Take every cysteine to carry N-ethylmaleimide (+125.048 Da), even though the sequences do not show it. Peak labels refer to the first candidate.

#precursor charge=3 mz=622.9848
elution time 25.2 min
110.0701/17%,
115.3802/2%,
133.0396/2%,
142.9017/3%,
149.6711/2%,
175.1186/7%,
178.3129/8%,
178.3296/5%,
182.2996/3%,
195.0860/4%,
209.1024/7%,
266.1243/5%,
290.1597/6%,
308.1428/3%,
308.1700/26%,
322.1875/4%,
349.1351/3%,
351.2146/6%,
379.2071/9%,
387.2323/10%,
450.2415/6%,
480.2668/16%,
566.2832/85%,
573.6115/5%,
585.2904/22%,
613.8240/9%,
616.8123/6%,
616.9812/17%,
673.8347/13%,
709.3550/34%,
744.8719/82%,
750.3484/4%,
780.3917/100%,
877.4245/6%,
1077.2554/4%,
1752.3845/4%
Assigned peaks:
| m/z | ion |
|---|---|
| 175.1186 | y_1 +R |
| 387.2323 | y_6^2 |
| 480.2668 | y_8^2 +AD |
| 616.8123 | y_11^2 +GTD |
| 673.8347 | y_12^2 +N |
| 709.3550 | y_13^2 +A |
| 744.8719 | y_14^2 +A |
| 780.3917 | y_15^2 +A |
| 566.2832 | y_16^3 +H |
| 877.4245 | y_17^2 +G |
| 585.2904 | y_17^3 |
| 308.1700 | b_3 +LGH |
| 379.2071 | b_4 +A |
| 450.2415 | b_5 +A |
| 290.1597 | b_3-H2O |
| 351.2146 | a_4 |
| 616.9812 | prec-H2O^3 |
| 195.0860 | int GH |
| 209.1024 | int HA |
| 266.1243 | int GHA |
| 110.0701 | imm. H |
First choice: LGHAAANGTDADRETIVR - 99%
Chemical formula: C76H127N27O28; Theoretical neutral mass: 1865.9344 Da; Intensity explained: 89%; Termini: one end was not made by the enzyme; Residues whose order the peaks leave open: G8-D10, A11-D12, R13-V17

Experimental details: Species in the dataset: Yarrowia lipolytica and Rhodotorula toruloides. Conditions of this sample: strain: IFO0880; material: cells; method: label-free data-dependent acquisition, Orbitrap Fusion Lumos. Peptides were produced with trypsin as the protease. Spectra were acquired by HCD fragmentation.